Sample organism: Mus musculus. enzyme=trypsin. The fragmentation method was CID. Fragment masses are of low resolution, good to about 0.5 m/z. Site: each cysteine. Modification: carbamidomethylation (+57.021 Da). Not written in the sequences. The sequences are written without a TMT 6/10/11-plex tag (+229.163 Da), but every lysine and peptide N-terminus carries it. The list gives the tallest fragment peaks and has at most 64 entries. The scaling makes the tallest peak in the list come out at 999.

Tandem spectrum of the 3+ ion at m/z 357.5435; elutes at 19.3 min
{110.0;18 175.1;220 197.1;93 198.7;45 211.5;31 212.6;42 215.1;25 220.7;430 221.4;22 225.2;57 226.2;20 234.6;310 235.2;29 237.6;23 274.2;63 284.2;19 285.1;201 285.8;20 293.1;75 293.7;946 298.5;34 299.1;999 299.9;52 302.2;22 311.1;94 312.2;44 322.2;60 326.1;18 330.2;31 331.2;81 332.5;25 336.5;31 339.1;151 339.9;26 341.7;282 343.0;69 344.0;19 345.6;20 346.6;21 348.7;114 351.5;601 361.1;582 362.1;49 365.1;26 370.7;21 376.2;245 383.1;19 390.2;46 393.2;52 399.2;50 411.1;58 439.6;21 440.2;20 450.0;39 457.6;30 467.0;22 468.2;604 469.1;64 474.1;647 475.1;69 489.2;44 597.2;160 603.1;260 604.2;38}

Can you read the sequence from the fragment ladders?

From precursor m/z 357.5435 and charge 3+, the neutral mass comes to 1069.609 Da.

y ladder, read from the C-terminal end, beginning with water plus a proton (19.018):
y1 175.1: +156.1 = R
y2 274.2: +99.1 = V
y3 361.1: +86.9 = S
y4 474.1: +113.0 = L/I
y5 603.1: +129.0 = E
Delta (MH+ - last y): 467.5 = a mass that would fit H + T, after taking off the terminal +229.16

Here is the b series, read from the N-terminus and starting from a proton (1.007):
b1 331.2: +330.2 = T with the terminal +229.16
b2 468.2: +137.0 = H
b3 597.2: +129.0 = E

Peptide matched to the spectrum: THEISVR, computed mass 1069.608 Da. Telling L from I takes more than these masses.

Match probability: 99%
Fragment ions: 110.0 is immonium H, 175.1 is y1, 234.6 is b2 2+, 274.2 is y2, 299.1 is b3 2+, 331.2 is b1, 351.5 is p-H2O 3+, 361.1 is y3, 362.1 is y3 iso1, 468.2 is b2, 469.1 is b2 iso1, 474.1 is y4, 475.1 is y4 iso1, 597.2 is b3, 603.1 is y5, 604.2 is y5 iso1